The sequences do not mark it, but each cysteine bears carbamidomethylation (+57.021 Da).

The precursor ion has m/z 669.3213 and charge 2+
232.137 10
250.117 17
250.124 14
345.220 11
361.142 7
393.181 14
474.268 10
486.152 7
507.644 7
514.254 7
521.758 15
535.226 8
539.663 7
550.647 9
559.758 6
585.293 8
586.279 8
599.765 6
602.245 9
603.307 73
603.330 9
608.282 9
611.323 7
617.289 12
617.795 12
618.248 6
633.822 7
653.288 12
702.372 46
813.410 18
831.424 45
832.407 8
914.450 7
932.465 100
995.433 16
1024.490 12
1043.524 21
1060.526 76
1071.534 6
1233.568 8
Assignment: NYQTEVEELGR
Reliability: near certain, 99%
Formula: C56H88N16O22; Mass error: +1.6 ppm; Explained intensity: 65%; Bonds covered: 8 of 10; Residues whose order the peaks leave open: N1-Y2, G10-R11
What each peak is:
  932.47 y8
  1060.53 y9
  603.31 y5
  702.37 y6
  831.42 y7
  813.41 y7-H2O
  250.12 a2
  521.76 y9-H2O++
  345.22 y3
  232.14 y2
  474.27 y4
  585.29 y5-H2O
  586.28 y5-NH3
  914.45 y8-H2O
  618.25 b5-H2O

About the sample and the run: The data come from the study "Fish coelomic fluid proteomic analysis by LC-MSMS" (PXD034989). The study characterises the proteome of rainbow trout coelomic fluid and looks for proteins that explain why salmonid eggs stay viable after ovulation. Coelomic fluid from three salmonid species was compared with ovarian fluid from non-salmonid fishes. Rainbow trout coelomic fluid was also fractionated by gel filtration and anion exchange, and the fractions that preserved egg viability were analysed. The proteins underwent trypsin digestion. Mass spectrometer: timsTOF Pro.